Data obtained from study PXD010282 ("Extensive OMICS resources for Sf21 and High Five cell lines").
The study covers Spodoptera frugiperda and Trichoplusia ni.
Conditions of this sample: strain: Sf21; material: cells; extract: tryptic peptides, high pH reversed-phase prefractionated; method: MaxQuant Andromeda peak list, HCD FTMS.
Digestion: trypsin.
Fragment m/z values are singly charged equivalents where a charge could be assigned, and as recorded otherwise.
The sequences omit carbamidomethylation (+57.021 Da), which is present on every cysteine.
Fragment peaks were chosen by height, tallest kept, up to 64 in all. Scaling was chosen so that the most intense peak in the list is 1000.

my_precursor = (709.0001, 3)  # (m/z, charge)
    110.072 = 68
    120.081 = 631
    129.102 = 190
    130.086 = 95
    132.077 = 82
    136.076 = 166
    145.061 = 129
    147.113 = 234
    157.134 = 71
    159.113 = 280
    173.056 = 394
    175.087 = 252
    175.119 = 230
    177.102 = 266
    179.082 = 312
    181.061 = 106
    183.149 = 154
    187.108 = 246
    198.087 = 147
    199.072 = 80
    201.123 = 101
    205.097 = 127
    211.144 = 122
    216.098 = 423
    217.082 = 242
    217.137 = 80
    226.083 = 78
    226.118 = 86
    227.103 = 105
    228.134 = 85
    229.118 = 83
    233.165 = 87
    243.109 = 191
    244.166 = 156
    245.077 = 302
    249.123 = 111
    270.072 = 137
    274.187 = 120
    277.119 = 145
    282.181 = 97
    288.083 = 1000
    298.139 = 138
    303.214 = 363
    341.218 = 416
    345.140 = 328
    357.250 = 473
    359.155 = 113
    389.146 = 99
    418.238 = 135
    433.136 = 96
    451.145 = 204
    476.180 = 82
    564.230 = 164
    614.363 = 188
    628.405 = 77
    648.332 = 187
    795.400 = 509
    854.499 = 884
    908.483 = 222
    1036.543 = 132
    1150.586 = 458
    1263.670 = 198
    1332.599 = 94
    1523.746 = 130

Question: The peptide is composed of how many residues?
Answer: 18 residues in total.

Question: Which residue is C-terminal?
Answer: The residue is lysine (K).

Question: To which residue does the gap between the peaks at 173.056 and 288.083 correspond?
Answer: Spacing 115.027 -> aspartate (D), residue mass 115.027.

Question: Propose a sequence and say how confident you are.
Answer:
#1 DGDVSQEMINQIFTEDRK, very strong, 99%

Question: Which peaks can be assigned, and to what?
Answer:
b3	288.083
imm F	120.081
y6	795.400
y9	1150.586
b2	173.056
y2	303.214
int(SQE)	345.140
y1	147.113
y7	908.483
y10	1263.670
y1-H2O	129.102
y5	648.332
b3-H2O	270.072
y3	418.238
y8	1036.543
y12	1523.746
a2	145.061
int(GDVS)	359.155
int(QEM)	389.146
y1-NH3	130.086
int(SQEM)	476.180

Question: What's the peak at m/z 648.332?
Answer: The peak at m/z 648.332 is the ion y5, which here means the last 5 residues (TEDRK), charge 1+.

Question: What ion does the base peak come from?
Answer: m/z 288.083: b3, the first 3 residues (DGD), charge 1+.

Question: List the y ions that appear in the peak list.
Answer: y1, y2, y3, y5, y6, y7, y8, y9, y10 and y12.

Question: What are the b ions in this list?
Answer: b2 and b3.